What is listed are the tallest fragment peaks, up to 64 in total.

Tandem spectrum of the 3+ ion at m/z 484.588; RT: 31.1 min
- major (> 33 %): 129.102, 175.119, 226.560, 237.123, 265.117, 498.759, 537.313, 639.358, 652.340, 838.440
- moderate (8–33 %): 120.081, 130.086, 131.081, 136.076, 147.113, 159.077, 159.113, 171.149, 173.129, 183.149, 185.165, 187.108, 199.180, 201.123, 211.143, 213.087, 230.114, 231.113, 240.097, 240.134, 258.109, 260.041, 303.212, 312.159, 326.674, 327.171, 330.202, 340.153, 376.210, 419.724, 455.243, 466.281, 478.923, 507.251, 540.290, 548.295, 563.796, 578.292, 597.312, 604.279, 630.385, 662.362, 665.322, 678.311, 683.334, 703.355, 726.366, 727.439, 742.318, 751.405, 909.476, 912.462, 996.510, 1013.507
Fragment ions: 175.119: y1, 303.212: y2, 466.281: y3, 537.313: y4, 652.340: y5, 326.674: y5 2+, 751.405: y6, 376.210: y6 2+, 838.440: y7, 419.724: y7 2+, 909.476: y8, 455.243: y8 2+, 996.510: y9, 498.759: y9 2+, 548.295: y10 2+, 258.109: b2, 240.097: b2-H2O, 340.153: b3-NH3, 683.334: b7-H2O, 230.114: a2, 136.076: immonium Y
Rank 1: QEVVSASVDAYKR (prob. 99%)
Modified residues: none; Formula: C62H102N18O22; Calculated monoisotopic mass: 1450.7416 Da; Cleavages seen: 11 of 12; Residues whose order the peaks leave open: Q1-E2

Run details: Biological source: Fervidobacterium pennivorans DSM 9078. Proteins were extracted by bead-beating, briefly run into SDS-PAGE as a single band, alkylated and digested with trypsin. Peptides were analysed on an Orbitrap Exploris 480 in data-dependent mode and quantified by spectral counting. Conditions of this sample: strain: DSM 9078; genome: CP003260. Protease: trypsin. Which instrument? Orbitrap Exploris 480.